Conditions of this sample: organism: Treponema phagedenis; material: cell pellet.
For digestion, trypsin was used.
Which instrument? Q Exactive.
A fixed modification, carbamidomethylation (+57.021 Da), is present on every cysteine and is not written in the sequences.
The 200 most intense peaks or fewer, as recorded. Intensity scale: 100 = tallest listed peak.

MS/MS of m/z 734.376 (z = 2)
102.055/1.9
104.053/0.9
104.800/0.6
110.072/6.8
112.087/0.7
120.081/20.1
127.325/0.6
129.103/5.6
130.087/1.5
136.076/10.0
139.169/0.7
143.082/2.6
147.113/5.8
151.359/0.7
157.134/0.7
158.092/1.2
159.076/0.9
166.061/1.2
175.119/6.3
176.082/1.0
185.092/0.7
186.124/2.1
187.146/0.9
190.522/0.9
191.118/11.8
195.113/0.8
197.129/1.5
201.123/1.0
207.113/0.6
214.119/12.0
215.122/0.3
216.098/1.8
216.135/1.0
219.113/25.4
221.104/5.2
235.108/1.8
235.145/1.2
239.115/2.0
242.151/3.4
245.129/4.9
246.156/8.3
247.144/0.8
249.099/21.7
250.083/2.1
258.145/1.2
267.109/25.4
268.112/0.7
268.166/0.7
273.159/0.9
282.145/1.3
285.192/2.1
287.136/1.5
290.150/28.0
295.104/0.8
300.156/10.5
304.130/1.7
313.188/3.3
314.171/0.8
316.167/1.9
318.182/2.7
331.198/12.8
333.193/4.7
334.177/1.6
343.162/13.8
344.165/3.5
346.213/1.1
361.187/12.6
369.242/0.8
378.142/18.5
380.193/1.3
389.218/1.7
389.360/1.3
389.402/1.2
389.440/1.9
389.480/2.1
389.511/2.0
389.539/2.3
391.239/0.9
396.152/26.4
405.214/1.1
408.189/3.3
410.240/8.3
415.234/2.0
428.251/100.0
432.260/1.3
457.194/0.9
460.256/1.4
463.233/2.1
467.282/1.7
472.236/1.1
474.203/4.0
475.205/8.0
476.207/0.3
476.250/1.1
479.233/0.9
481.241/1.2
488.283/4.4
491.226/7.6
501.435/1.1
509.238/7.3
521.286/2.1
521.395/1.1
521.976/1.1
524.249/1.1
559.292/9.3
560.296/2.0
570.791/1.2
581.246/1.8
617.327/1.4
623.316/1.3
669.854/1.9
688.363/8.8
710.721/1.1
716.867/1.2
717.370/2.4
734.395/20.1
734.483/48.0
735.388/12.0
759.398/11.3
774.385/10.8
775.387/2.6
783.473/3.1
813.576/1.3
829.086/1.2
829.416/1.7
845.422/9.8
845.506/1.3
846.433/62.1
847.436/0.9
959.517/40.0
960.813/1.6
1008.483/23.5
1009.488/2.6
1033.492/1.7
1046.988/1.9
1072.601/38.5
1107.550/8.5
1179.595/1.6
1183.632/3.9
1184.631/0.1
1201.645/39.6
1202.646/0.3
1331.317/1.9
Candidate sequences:
1. EHELLSAAELEAR (99%)
Chemical formula: C62H102N18O23
Calculated monoisotopic mass: 1466.7365 Da
Backbone bonds with an ion: 11 of 12
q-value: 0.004
Order taken from the database: L10-E11
Ion assignments: 175.119 = y(1), 246.156 = y(2), 488.283 = y(4), 617.327 = y(5), 688.363 = y(6), 759.398 = y(7), 846.433 = y(8), 959.517 = y(9), 1072.601 = y(10), 1201.645 = y(11), 669.854 = y(12)²⁺, 267.109 = b(2), 396.152 = b(3), 509.238 = b(4), 158.092 = y(1)-NH3, 1183.632 = y(11)-H2O, 249.099 = b(2)-H2O, 378.142 = b(3)-H2O, 491.226 = b(4)-H2O, 102.055 = a(1), 239.115 = a(2), 481.241 = a(4), 143.082 = internal AA, 159.076 = internal SA, 201.123 = internal LS, 314.171 = internal AEL, 380.193 = internal HEL, 110.072 = Imm-H, 112.087 = Imm-R-NH3, 268.112 = b(2) 13C, 847.436 = y(8) 13C, 1184.631 = y(11)-H2O 13C, 1202.646 = y(11) 13C
Probably mixed in: FAAAVYASQMPPSK (2+, m/z 734.37): 147.113 = y(1), 219.113 = b(2), 290.150 = b(3), 331.198 = y(3), 361.187 = b(4), 428.251 = y(4), 460.256 = b(5), 559.292 = y(5), 623.316 = b(6), 774.385 = y(7), 845.422 = y(8), 1008.483 = y(9), 1107.550 = y(10)